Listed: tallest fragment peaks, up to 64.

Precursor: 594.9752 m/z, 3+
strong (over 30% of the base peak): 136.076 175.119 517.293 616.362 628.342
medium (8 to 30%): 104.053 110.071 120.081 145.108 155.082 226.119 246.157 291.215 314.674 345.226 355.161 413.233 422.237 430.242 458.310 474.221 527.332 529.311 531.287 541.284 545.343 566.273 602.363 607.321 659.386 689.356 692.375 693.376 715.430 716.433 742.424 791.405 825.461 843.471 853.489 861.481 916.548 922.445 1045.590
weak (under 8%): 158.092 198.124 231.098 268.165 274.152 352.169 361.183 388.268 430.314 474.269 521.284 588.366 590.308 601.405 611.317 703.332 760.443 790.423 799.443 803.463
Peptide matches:
- [iTRAQ4plex]-TVLSGGTTMYPGIADR (50%)
- [iTRAQ4plex]-TVLSGGTTMYPGLADR (50%)
The I/L forms fit the peaks equally well.
Neutral mass: 1781.904 Da
Assigned peaks under the best match:
- 175.119: y1
- 361.183: y3
- 474.269: y4
- 531.287: y5
- 628.342: y6
- 314.674: y6++
- 791.405: y7
- 922.445: y8
- 246.157: b1
- 345.226: b2
- 458.310: b3
- 545.343: b4
- 602.363: b5
- 659.386: b6
- 861.481: b8
- 158.092: y1-NH3
- 611.317: y6-NH3
- 527.332: b4-H2O
- 742.424: b7-H2O
- 843.471: b8-H2O
- 430.314: a3
- 155.082: internal PG
- 268.165: internal PGI
- 104.053: imm. M
- 136.076: imm. Y
- 145.108: cleaved tag

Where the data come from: Taxon: Mus musculus. Recorded for this sample: material: sperm; itraq mix: Cmtm4 knockout and wild type. Proteolysis was carried out with trypsin. These spectra were measured on Q Exactive.